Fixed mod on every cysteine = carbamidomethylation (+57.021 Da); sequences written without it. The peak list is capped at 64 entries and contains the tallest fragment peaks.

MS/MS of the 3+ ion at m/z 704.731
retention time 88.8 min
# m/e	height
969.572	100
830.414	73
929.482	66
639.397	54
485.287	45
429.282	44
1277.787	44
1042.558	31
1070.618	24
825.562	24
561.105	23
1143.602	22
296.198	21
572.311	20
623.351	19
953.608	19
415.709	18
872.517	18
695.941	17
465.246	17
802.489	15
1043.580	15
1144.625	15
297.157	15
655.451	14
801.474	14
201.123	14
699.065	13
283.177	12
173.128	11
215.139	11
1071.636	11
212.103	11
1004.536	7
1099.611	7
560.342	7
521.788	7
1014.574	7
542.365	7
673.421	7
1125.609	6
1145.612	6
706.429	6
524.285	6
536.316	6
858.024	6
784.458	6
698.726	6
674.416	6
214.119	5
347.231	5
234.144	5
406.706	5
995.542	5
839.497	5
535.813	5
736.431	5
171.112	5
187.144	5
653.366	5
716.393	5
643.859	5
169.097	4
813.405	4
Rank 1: RPFNVTDVLTPAQLNVLSK
Confidence: 0.99
PTMs: none
Molecular formula: C95H158N26O28
Matched intensity: 59%
Backbone bonds with an ion: 10 of 18
Protein: Myeloperoxidase (MPO, P05164)
Position in protein: 136-154
Order not shown by the fragments: R1-D7, N15-V16, S18-K19
Peak labels: 169.097 [internal PA], 173.128 [internal VT-CO], 201.123 [internal VT], 214.119 [internal NV], 215.139 [y4-NH3²⁺], 234.144 [y2], 297.157 [internal PAQ], 347.231 [y3], 406.706 [b7-H2O²⁺], 415.709 [b7²⁺], 465.246 [b8²⁺], 485.287 [y9²⁺], 521.788 [b9²⁺], 524.285 [internal PAQLN], 535.813 [y10²⁺], 536.316 [y10²⁺ M+1], 560.342 [y5], 572.311 [b10²⁺], 623.351 [internal PAQLNV], 673.421 [y6], 698.726 [p-H2O³⁺], 699.065 [p-NH3³⁺], 784.458 [y7-NH3], 801.474 [y7], 830.414 [b7], 872.517 [y8], 929.482 [b8], 969.572 [y9], 1014.574 [a9], 1042.558 [b9], 1070.618 [y10], 1125.609 [b10-H2O], 1143.602 [b10]

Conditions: Origin (species): Homo sapiens. Conditions of this sample: strain: NB4; material: cells; medium: RPMI-1640; method: label-free nanoLC-MS/MS, Q Exactive, Top10 HCD. Peptides were produced with trypsin as the protease. Fragmentation method: HCD.